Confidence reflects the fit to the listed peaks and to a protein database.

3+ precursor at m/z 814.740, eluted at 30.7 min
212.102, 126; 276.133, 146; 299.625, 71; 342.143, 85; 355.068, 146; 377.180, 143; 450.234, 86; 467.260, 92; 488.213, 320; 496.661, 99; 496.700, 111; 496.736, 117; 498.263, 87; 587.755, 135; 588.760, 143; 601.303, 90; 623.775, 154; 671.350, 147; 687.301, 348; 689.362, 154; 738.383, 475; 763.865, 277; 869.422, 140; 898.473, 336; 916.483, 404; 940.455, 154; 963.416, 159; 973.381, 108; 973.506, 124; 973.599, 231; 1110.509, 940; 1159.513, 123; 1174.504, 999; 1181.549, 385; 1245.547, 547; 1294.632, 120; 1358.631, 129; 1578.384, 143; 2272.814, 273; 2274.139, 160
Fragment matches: 687.301 = y5 | 963.416 = y7 | 1174.504 = y9 | 587.755 = y9++ | 1245.547 = y10 | 1358.631 = y11 | 763.865 = y13++ | 377.180 = b3 | 689.362 = b6 | 916.483 = b8 | 1110.509 = y9-CH4SO | 1181.549 = y10-CH4SO | 1294.632 = y11-CH4SO | 212.102 = b2-H2O | 488.213 = b4-NH3 | 601.303 = b5-NH3 | 671.350 = b6-H2O | 898.473 = b8-H2O | 276.133 = int. FQ
First choice: QTFQIAINPAIAPNEFPM[Oxidation]HMR (about even, 50%); QTFQIAINPAIAPNEFPMHM[Oxidation]R (about even, 40%)
Observed mass: 2441.198 Da

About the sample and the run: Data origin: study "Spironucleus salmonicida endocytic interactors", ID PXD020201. The sample was obtained from Spironucleus salmonicida. Experimental condition: extract: native anti-HA co-immunoprecipitation eluate. Proteins were cut into peptides with trypsin. Instrument: Orbitrap Fusion Lumos.